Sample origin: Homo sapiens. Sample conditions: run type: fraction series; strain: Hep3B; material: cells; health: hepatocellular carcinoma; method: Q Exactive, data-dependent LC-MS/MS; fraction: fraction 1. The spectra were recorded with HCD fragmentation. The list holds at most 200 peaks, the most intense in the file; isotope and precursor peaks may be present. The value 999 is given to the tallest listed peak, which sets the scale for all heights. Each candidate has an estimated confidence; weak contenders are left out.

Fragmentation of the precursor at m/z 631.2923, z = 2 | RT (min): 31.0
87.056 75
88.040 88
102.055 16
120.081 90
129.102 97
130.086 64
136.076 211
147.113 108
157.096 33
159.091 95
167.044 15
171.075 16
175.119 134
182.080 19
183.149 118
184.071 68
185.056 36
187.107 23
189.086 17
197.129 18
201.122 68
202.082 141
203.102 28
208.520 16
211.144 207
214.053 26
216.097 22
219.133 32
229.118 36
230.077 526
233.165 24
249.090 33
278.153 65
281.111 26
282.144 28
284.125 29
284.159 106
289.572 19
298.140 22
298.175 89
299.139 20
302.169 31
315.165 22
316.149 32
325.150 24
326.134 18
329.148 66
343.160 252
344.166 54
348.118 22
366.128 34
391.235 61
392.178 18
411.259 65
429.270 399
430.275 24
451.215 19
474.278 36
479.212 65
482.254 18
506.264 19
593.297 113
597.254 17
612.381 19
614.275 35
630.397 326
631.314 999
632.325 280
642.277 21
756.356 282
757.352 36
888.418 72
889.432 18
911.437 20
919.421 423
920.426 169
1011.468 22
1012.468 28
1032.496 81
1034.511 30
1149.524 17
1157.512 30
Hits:
1. NDIYYSDLMK | high, 99%
PTMs: none
Chemical formula: C56H84N12O19S
Calculated mass: 1260.5696 Da
Error: +0.3 ppm
Species: Homo sapiens
Precursor neutral mass: 1260.570 Da
Matched peaks:
  147.113 y1
  278.153 y2
  391.235 y3
  506.264 y4
  593.297 y5
  756.356 y6
  919.421 y7
  1032.496 y8
  230.077 b2
  343.160 b3
  129.102 y1-H2O
  130.086 y1-NH3
  451.215 y7-H2O²⁺
  325.150 b3-H2O
  326.134 b3-NH3
  87.056 a1
  202.082 a2
  315.165 a3
  201.122 internal-DI-CO
  229.118 internal-DI
  298.140 internal-SDL-H2O
  316.149 internal-SDL
  348.118 internal-YSD-H2O
  366.128 internal-YSD
  392.178 internal-DIY
  479.212 internal-YSDL
  88.040 imm. D
  136.076 imm. Y
  344.166 b3 13C
  920.426 y7 13C